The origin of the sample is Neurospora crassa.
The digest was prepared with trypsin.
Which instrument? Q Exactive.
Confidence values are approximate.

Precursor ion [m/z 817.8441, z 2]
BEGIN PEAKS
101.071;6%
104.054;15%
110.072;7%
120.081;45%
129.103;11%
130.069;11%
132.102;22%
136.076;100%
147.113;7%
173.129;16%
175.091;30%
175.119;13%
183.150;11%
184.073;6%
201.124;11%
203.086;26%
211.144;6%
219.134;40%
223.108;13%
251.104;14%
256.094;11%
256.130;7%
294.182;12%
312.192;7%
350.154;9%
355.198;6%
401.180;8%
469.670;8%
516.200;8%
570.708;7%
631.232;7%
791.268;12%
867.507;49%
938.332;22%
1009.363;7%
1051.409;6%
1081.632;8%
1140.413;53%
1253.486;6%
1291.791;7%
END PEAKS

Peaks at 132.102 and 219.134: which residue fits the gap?
Difference 87.032, in line with serine (S) (residue mass 87.032).

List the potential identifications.
MAFC(+57.02)DDREDIYSL - 99%

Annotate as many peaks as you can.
{"imm(Y)": 136.076, "b9+": 1140.413, "imm(F)": 120.081, "y2+": 219.134, "a2+": 175.091, "b2+": 203.086, "y1+": 132.102, "imm(M)": 104.054, "internal-YS": 251.104, "internal-YS-CO": 223.108, "y2-H2O+": 201.124, "b3+": 350.154, "internal-DRE": 401.180, "b9++": 570.708, "b10+": 1253.486}

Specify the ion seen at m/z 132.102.
Ion y1+ is the peak at m/z 132.102: the last residue (L), charge 1+.